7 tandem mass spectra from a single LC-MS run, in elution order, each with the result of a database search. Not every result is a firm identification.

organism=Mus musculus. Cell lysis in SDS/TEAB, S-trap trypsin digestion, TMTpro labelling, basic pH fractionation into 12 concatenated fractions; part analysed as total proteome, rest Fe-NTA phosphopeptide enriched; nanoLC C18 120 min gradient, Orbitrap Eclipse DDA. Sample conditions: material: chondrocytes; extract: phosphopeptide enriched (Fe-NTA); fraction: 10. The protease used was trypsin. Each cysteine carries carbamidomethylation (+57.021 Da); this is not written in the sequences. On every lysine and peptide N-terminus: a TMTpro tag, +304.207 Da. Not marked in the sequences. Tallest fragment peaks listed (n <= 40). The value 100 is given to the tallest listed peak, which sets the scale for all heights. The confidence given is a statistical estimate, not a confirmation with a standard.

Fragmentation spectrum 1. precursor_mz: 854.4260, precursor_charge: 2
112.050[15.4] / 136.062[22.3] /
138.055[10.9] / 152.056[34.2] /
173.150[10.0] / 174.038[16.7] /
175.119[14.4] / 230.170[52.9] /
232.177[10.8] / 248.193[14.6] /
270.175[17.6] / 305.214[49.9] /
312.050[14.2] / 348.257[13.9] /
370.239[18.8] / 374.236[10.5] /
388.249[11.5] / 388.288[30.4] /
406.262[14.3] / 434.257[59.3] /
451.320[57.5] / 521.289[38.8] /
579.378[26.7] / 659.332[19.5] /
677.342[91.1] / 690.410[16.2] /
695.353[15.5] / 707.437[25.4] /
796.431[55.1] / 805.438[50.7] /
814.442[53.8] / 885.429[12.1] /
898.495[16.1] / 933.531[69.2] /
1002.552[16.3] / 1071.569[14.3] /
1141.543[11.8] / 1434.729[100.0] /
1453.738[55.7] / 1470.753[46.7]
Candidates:
* ESSS[Phospho]PEQQK: 0.85
* ESS[Phospho]SPEQQK: 0.15
Share of listed intensity explained: 42%
Measured neutral mass: 1706.837 Da
Labelled peaks under the best match: 451.32: y1, 579.38: y2, 707.44: y3, 933.53: y5, 434.26: b1, 521.29: b2, 690.41: y3-NH3, 1002.55: y6-H3PO4, 677.34: b4-H3PO4, 406.26: a1, 805.44: p-H3PO4^2, 305.21: intact tag

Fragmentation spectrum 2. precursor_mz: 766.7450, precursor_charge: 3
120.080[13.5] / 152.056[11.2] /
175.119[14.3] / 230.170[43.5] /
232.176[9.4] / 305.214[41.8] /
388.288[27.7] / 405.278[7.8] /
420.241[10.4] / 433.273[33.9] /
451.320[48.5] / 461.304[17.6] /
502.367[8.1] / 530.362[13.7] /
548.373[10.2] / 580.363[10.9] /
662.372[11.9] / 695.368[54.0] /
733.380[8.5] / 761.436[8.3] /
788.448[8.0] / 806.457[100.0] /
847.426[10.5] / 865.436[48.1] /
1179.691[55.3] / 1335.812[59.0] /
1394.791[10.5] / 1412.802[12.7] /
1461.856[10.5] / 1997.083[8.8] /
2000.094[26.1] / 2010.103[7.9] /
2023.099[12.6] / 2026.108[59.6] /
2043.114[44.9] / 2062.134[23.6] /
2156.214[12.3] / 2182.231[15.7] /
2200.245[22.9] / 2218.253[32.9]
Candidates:
* QFDTS[Phospho]PKPEEK: 0.90
* QFDT[Phospho]SPKPEEK: 0.05
Share of listed intensity explained: 44%
Measured neutral mass: 2297.213 Da
Labelled peaks under the best match: 451.32: y1, 580.36: y2, 806.46: y4, 1335.81: y6, 433.27: b1, 695.37: b3, 788.45: y4-H2O, 865.44: b5-H3PO4, 1394.79: b7-H3PO4, 405.28: a1, 120.08: imm. F, 305.21: intact tag

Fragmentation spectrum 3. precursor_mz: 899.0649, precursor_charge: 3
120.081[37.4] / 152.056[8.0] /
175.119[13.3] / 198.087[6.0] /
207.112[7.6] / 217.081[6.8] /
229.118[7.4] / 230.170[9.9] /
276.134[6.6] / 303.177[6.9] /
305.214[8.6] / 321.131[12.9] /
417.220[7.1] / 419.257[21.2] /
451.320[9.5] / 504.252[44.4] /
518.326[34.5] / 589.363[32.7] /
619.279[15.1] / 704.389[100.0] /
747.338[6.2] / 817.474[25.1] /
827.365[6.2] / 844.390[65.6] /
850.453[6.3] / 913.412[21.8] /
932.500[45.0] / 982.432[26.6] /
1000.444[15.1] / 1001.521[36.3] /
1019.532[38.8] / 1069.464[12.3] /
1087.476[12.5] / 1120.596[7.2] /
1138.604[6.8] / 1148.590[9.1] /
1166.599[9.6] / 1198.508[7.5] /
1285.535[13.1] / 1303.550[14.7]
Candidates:
* NVADLDSFQSESSS[Phospho]PQDSNQR: 0.95
Share of listed intensity explained: 84%
Measured neutral mass: 2694.173 Da
Labelled peaks: 175.12: y1, 303.18: y2, 417.22: y3, 504.25: y4, 619.28: y5, 747.34: y6, 844.39: y7, 419.26: b1, 518.33: b2, 589.36: b3, 704.39: b4, 817.47: b5, 932.50: b6, 1019.53: b7, 1166.60: b8, 827.37: y7-NH3, 913.41: y8-H3PO4, 1000.44: y9-H3PO4, 1087.48: y10-H3PO4, 1303.55: y12-H3PO4, 1001.52: b7-H2O, 1148.59: b8-H2O, 1138.60: a8, 217.08: int. SE, 229.12: int. DL, 276.13: int. FQ, 120.08: imm. F, 305.21: intact tag

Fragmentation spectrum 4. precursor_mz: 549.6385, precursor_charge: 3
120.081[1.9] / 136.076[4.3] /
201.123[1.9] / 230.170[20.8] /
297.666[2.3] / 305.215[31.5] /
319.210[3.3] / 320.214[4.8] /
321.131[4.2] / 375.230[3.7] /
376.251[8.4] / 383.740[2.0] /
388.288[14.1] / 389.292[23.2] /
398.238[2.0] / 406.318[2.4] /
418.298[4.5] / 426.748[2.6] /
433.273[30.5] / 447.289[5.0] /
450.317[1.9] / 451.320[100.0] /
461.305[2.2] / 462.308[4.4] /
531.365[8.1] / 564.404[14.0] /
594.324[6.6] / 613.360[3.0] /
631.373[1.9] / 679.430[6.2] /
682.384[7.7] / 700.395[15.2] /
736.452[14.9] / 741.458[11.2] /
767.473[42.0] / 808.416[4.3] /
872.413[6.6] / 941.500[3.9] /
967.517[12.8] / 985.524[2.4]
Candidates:
* AGPTS[Phospho]LGDIK: 0.95
Share of listed intensity explained: 51%
Measured neutral mass: 1645.894 Da
Labelled peaks: 451.32: y1, 564.40: y2, 679.43: y3, 736.45: y4, 376.25: b1, 433.27: b2, 631.37: b4, 613.36: b4-H2O, 700.40: b5-H3PO4, 985.52: b8-H3PO4, 305.22: intact tag

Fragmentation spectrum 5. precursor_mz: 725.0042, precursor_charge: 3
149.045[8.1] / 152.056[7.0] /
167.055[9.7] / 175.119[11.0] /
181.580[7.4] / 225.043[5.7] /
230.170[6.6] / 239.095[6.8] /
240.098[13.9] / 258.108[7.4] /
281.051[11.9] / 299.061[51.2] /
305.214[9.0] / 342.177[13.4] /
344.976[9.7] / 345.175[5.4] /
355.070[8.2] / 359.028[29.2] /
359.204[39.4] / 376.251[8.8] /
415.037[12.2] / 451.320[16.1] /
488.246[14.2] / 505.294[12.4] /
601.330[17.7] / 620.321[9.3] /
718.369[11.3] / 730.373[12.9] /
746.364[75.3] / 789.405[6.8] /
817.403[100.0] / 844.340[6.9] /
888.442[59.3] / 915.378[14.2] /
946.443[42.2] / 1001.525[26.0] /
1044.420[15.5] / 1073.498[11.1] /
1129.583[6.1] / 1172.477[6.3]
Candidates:
* AEDS[Phospho]GAEQLASEIEPSR: 0.99
Share of listed intensity explained: 70%
Measured neutral mass: 2171.991 Da
Labelled peaks: 175.12: y1, 359.20: y3, 488.25: y4, 601.33: y5, 730.37: y6, 817.40: y7, 888.44: y8, 1001.53: y9, 1129.58: y10, 376.25: b1, 505.29: b2, 620.32: b3, 844.34: b5, 915.38: b6, 1044.42: b7, 1172.48: b8, 342.18: y3-NH3, 746.36: b5-H3PO4, 946.44: b7-H3PO4, 240.10: int. EQ-H2O, 258.11: int. EQ, 305.21: intact tag

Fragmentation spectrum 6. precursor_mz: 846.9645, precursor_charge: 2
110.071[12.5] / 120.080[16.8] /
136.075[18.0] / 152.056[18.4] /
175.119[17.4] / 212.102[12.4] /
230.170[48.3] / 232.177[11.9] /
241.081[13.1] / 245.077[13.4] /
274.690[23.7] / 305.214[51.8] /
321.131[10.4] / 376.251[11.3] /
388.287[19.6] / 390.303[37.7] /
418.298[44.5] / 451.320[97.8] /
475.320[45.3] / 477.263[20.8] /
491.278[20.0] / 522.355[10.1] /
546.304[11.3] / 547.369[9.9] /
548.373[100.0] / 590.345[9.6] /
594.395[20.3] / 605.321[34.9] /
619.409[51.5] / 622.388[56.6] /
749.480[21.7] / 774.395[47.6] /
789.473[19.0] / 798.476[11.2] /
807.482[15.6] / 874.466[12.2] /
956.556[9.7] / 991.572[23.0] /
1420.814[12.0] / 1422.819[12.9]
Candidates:
* IGFPSTS[Phospho]PAK: 0.60
* IGFPS[Phospho]TSPAK: 0.30
* IGFPST[Phospho]SPAK: 0.05
Measured neutral mass: 1691.914 Da
Labelled peaks under the best match: 451.32: y1, 522.36: y2, 619.41: y3, 418.30: b1, 475.32: b2, 622.39: b3, 789.47: y5-H3PO4, 390.30: a1, 594.40: a3, 120.08: imm. F, 305.21: intact tag

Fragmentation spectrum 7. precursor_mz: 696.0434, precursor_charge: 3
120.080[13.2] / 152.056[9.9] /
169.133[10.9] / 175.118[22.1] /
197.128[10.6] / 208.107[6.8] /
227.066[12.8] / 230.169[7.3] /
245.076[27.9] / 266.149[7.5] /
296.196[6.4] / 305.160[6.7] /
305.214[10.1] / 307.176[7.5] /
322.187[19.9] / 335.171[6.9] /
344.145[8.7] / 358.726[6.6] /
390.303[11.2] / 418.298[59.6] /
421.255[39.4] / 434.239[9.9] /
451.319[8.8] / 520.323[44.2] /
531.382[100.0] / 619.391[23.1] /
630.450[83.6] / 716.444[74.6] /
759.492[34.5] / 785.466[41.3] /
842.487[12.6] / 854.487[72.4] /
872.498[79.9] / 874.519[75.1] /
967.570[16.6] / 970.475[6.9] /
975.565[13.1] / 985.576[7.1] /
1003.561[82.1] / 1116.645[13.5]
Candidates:
* ILVEDELSS[Phospho]PVVVFR: 0.98
Share of listed intensity explained: 85%
Measured neutral mass: 2085.108 Da
Labelled peaks: 175.12: y1, 322.19: y2, 421.26: y3, 520.32: y4, 619.39: y5, 716.44: y6, 358.73: y6^2, 970.48: y8, 418.30: b1, 531.38: b2, 630.45: b3, 759.49: b4, 874.52: b5, 1003.56: b6, 1116.65: b7, 305.16: y2-NH3, 785.47: y7-H3PO4, 872.50: y8-H3PO4, 985.58: y9-H3PO4, 390.30: a1, 975.57: a6, 169.13: int. PV-CO, 197.13: int. PV, 227.07: int. ED-H2O, 245.08: int. ED, 296.20: int. PVV, 344.15: int. VED, 120.08: imm. F, 305.21: intact tag